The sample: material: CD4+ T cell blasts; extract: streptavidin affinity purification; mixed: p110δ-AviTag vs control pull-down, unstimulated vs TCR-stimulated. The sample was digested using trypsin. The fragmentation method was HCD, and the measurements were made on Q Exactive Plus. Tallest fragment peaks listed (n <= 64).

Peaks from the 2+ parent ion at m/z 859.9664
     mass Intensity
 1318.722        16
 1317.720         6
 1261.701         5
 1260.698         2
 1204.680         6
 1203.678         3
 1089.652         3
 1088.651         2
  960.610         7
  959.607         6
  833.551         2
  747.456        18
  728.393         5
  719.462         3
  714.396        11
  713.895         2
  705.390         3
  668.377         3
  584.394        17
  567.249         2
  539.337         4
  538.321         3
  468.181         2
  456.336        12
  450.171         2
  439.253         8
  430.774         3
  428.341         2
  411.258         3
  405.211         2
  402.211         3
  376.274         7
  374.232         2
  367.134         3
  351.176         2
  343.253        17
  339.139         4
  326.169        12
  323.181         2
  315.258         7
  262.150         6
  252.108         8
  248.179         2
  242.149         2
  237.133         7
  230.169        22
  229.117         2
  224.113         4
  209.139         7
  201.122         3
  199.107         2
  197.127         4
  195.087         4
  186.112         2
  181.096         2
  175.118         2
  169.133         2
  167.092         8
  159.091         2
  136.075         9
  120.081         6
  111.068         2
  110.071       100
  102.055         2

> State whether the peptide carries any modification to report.
Yes, it has a TMT 6/10/11-plex tag on the N-terminus.

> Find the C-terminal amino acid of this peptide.
Phenylalanine, symbol F.

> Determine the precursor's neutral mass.
It is 1717.918 Da, since (m/z − 1.00728) × 2 gives that value.

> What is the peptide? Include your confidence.
[TMT6plex]-LIQYIVEDGGHVF, 99%

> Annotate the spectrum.
102.055 (immonium E), 110.071 (immonium H), 120.081 (immonium F), 136.075 (immonium Y), 167.092 (GH-CO internal), 195.087 (GH internal), 201.122 (VE-CO internal), 209.139 (HV-CO internal), 229.117 (VE internal), 230.169 (whole tag), 237.133 (HV internal), 242.149 (IQ internal), 252.108 (GGH internal), 315.258 (a1), 343.253 (b1), 351.176 (GGHV internal), 367.134 (DGGH internal), 402.211 (y3), 405.211 (IQY internal), 428.341 (a2), 456.336 (b2), 584.394 (b3), 719.462 (a4), 747.456 (b4), 959.607 (b6), 1088.651 (b7), 1089.652 (b7 isotope), 1203.678 (b8), 1260.698 (b9), 1317.720 (b10)

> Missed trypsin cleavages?
No site was missed.

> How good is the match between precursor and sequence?
That is an error of -3.5 ppm, since the calculated m/z is 859.9694.

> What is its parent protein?
Acetyl-CoA carboxylase 1 (Acaca, Q5SWU9), residues 761 to 773.

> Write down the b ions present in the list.
b1, b2, b3, b4, b6, b7, b8, b9 and b10.